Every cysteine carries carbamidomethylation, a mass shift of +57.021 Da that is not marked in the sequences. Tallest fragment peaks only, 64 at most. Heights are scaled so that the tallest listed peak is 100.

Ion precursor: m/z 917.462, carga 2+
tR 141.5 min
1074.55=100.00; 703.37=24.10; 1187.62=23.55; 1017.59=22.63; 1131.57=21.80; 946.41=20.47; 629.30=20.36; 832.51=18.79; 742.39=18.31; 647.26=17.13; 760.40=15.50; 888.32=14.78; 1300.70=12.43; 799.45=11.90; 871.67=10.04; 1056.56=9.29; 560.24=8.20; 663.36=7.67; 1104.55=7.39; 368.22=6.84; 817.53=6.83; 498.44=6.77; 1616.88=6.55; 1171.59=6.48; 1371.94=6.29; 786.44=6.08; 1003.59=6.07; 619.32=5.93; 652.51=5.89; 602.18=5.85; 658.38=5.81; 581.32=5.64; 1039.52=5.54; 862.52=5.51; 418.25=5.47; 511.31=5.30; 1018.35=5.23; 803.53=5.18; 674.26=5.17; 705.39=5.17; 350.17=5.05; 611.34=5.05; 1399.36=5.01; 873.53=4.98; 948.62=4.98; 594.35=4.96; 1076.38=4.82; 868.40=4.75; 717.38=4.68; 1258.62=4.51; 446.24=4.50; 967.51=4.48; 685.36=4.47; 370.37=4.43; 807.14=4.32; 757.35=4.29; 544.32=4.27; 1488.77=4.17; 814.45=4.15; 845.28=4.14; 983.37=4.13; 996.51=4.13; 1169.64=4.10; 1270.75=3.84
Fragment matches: 418.25 = y4; 703.37 = y7 +PGM; 832.51 = y8 +E; 946.41 = y9 +N; 1017.59 = y10 +A; 1074.55 = y11 +G; 1187.62 = y12 +L; 594.35 = y12 2+; 1300.70 = y13 +L; 1371.94 = y14 +A; 647.26 = b6; 760.40 = b7 +L; 817.53 = b8 +G; 888.32 = b9 +A; 1131.57 = b11 +NE; 1616.88 = b16; 685.36 = y7-H2O; 814.45 = y8-H2O; 1056.56 = y11-H2O; 1169.64 = y12-H2O; 629.30 = b6-H2O; 742.39 = b7-H2O; 799.45 = b8-H2O; 619.32 = a6
Assignment: SPYDALLGANEPGMTVAK [confident]
Modified residues: none; Monoisotopic mass: 1832.8978 Da; Measured neutral mass: 1832.909 Da; Order taken from the database: S1-D4, P12-M14, T15-V16, A17-K18

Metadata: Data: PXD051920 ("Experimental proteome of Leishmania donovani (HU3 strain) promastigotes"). Species sampled: Leishmania donovani. Recorded for this sample: strain: HU3; material: promastigote cells; time: mid-logarithmic growth phase; medium: RPMI with 10% fetal bovine serum and hemin. Peptides were produced with trypsin as the protease. Acquisition instrument: LTQ Orbitrap Velos. Fragment m/z values are accurate only to about 0.5.